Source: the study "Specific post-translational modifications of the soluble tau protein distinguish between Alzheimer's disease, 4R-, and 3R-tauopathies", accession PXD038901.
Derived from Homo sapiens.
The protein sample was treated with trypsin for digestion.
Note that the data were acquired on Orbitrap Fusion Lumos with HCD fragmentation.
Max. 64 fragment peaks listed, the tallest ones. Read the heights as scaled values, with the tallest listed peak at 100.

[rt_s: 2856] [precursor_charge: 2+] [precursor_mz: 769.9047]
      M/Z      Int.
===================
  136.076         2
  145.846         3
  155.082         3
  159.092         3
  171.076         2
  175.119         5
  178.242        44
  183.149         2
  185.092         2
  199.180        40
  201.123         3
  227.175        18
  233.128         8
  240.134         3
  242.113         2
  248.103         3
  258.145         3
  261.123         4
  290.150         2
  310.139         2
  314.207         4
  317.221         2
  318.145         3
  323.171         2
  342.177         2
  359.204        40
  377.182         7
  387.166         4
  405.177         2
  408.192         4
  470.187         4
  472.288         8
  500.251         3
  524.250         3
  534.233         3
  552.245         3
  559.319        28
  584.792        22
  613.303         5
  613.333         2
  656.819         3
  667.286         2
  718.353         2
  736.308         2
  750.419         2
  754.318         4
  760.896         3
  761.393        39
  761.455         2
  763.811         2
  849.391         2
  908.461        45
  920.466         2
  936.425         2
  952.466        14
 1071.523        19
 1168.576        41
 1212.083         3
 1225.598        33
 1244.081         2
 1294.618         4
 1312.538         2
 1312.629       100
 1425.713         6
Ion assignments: 136.076 -> immonium Y, 155.082 -> int. GP, 159.092 -> immonium W, 175.119 -> y_1, 185.092 -> int. PS, 199.180 -> a_2, 201.123 -> int. LS, 227.175 -> b_2, 233.128 -> int. PY-CO, 240.134 -> int. LSG-H2O, 242.113 -> int. SGP, 258.145 -> int. LSG, 261.123 -> int. PY, 314.207 -> b_3, 318.145 -> int. GPY, 342.177 -> y_3-NH3, 359.204 -> y_3, 405.177 -> int. SGPY, 408.192 -> int. PYF, 472.288 -> y_4, 500.251 -> int. W[+15.9949]SLP, 559.319 -> y_5, 584.792 -> y_9++, 613.303 -> y_10++, 613.333 -> b_6-H2O, 656.819 -> y_11++, 760.896 -> prec-H2O++, 761.393 -> y_6, 908.461 -> y_7, 1071.523 -> y_8, 1168.576 -> y_9, 1225.598 -> y_10, 1294.618 -> y_11-H2O, 1312.629 -> y_11, 1425.713 -> y_12
Likeliest peptide: LLSGPYFW[+15.9949]SLPSR 75%; alternatively another sequence or form 25%